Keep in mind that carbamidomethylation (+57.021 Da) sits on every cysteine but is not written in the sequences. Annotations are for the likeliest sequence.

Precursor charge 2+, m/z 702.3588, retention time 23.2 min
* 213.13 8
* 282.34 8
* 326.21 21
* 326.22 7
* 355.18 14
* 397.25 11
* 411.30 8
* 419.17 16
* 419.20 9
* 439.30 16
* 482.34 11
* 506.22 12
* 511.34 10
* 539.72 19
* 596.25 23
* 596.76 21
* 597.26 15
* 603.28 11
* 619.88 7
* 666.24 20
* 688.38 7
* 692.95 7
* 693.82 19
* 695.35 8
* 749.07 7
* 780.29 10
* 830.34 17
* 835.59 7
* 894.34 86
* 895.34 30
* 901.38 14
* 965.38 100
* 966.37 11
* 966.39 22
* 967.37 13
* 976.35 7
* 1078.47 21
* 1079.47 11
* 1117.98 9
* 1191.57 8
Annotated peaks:
213.13 b2
326.21 b3
411.30 a4
419.17 y3
439.30 b4
482.34 a5
506.22 y4
539.72 y9++
596.25 y10++
666.24 y5
780.29 y6
894.34 y7
895.34 y7 13C
965.38 y8
966.37 y8 13C
1078.47 y9
1079.47 y9 13C
1191.57 y10
Suggested sequence: LVIIANNCSPM(ox)R
Reliability: very high
Modifications: oxidation on M11 | Formula: C58H102N18O18S2 | Bond coverage: 8 of 11 | From protein: 60S large subunit ribosomal protein eL30 (A0A7L5NT21) | Position in protein: 44-55

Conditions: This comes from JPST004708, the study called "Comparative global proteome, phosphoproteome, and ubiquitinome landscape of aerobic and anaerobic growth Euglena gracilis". Biological source: Euglena gracilis. Sample conditions: strain: NIES-48; material: cells; treatment: anaerobic (sealed, dark, no shaking, 2 days); medium: nitrogen-free modified Cramer-Myers medium pH 3.5; extract: K-epsilon-GG ubiquitin remnant peptide enrichment; method: timsTOF HT, 60 min gradient, DDA. The peptides result from digestion with trypsin. The fragment scans are low resolution (about ±0.5 m/z).